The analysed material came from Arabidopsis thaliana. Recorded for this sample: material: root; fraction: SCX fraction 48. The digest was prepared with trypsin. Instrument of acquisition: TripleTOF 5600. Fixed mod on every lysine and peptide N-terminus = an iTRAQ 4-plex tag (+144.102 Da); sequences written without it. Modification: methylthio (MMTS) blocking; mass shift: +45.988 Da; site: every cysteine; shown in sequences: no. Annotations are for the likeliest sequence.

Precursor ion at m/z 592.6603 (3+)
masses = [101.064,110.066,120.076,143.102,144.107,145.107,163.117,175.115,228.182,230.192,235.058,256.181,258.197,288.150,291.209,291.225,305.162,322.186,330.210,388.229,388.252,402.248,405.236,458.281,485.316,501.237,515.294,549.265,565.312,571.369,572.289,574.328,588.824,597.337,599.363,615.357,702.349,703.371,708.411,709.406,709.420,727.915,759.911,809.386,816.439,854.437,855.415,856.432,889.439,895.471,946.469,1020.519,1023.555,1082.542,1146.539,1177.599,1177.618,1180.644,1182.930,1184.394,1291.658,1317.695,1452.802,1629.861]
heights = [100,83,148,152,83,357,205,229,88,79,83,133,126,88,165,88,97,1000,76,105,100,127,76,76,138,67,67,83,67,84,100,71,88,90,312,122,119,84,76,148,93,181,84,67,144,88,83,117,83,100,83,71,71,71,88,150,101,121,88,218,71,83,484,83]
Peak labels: 258.197 is b1, 305.162 is y2-NH3, 322.186 is y2, 485.316 is b3, 571.369 is a4, 599.363 is b4, 709.406 is y4, 895.471 is y6, 1177.599 is y9, 1291.658 is y10
First choice: LLNNPGQADKDFR
Estimated probability: 99%
PTMs: only the fixed ones
Molecular formula: C72[13C]6H126N22[15N]2O23
Monoisotopic mass: 1774.9570 Da
Explained intensity: 26%
Cleavages seen: 6 of 12